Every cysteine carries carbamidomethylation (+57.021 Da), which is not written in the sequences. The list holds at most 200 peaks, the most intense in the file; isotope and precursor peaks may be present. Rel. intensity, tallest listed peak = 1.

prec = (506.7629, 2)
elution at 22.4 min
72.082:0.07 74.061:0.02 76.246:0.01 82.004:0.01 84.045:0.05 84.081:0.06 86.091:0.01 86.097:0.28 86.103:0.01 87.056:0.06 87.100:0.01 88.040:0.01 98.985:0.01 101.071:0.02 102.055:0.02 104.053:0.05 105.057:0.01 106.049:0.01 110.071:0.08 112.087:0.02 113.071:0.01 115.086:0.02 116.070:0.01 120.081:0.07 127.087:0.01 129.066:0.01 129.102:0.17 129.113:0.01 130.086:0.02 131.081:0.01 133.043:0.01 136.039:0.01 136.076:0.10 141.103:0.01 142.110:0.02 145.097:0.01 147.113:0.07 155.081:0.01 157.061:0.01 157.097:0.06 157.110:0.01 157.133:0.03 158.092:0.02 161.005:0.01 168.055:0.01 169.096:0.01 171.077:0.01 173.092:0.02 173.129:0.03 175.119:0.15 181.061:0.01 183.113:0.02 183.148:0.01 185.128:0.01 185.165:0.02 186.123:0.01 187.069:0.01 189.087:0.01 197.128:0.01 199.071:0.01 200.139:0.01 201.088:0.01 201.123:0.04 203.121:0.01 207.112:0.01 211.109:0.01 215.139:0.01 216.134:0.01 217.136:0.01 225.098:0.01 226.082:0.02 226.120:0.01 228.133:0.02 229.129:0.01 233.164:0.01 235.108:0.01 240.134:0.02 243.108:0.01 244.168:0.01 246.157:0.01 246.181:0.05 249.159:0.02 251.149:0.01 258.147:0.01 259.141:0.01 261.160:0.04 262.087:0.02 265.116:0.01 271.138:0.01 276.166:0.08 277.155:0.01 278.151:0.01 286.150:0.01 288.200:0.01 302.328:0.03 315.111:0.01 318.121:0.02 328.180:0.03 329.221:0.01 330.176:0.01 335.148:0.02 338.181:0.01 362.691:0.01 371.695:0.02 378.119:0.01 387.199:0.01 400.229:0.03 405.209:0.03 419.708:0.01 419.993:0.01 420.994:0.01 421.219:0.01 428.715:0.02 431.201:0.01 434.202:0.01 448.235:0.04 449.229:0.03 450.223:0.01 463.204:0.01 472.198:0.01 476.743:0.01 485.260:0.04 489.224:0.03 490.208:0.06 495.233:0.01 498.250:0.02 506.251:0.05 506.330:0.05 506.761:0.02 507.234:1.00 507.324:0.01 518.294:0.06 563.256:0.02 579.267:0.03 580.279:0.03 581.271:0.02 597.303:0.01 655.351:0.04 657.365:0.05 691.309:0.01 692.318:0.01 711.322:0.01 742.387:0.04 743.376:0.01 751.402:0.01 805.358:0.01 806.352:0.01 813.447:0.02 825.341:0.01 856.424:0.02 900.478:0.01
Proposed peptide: (+43.01)-LNSHLETR
Confidence: 90%
Formula: C41H69N15O15; Monoisotopic mass: 1011.5098 Da; Share of listed intensity explained: 30%; Cleavages seen: 7 of 7; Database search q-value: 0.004; Protein match: Elongation factor 1 beta/ guanine nucleotide exchange domain protein/ translation elongation factor (QR46_4195, A0A132NPA1); Precursor neutral mass: 1011.511 Da
Peak annotations:
175.119	y1 +R
276.166	y2 +T
405.209	y3 +E
518.294	y4 +L
655.351	y5 +H
328.180	y5++
742.387	y6 +S
371.695	y6++
856.424	y7 +N
428.715	y7++
157.097	b1 +(+43.01)-L
271.138	b2 +N
495.233	b4 +SH
419.708	b7++ +LET
158.092	y1-NH3
259.141	y2-NH3
387.199	y3-H2O
362.691	y6-H2O++
129.102	a1
330.176	a3
498.250	precursor-NH3++
506.761	precursor++
338.181	SHL internal
74.061	imm T
84.045	imm E-H2O
86.097	imm L/I
87.056	imm N
102.055	imm E
110.071	imm H
112.087	imm R-NH3
129.113	imm R
87.100	imm L/I M+1

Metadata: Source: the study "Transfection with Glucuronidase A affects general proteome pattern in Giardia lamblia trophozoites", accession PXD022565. The sample was prepared from Giardia duodenalis assemblage B. Conditions of this sample: strain: WBC6; material: trophozoites; genotype: wild type (untransfected); medium: modified TYI-S-33. Protein cleavage by trypsin. Measured on Q Exactive HF (HCD).